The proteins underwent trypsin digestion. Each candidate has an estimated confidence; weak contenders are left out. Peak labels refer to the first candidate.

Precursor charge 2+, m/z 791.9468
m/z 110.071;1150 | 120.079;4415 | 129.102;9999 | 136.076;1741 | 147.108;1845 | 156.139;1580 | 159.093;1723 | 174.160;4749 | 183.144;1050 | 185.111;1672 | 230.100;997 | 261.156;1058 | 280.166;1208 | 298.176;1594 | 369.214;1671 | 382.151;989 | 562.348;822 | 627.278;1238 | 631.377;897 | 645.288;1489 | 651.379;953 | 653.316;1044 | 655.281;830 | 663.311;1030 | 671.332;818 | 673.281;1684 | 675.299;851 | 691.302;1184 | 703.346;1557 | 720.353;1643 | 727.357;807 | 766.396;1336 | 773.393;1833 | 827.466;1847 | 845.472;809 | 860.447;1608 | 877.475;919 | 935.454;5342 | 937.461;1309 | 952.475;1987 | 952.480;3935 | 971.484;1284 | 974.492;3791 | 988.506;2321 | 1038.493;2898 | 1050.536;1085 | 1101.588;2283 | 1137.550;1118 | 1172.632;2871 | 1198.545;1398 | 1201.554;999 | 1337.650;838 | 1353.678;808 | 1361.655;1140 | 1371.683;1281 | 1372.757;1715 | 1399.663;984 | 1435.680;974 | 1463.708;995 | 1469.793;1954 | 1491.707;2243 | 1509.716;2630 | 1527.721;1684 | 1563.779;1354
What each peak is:
ion	m/z
y3 +GGK	261.156
y7	631.377
y9 +ND	860.447
y10 +Q	988.506
y11 +I	1101.588
y12 +A	1172.632
y15 +PSI	1469.793
b3 +IPS	298.176
y1-18	129.102
y10-17	971.484
b3-18	280.166
Possible identities:
* IPSIAIQNDGSILGGK, near certain
Elemental formula: C69H119N19O23 | Precursor mass error: +4.1 ppm | Bond coverage: 8 of 15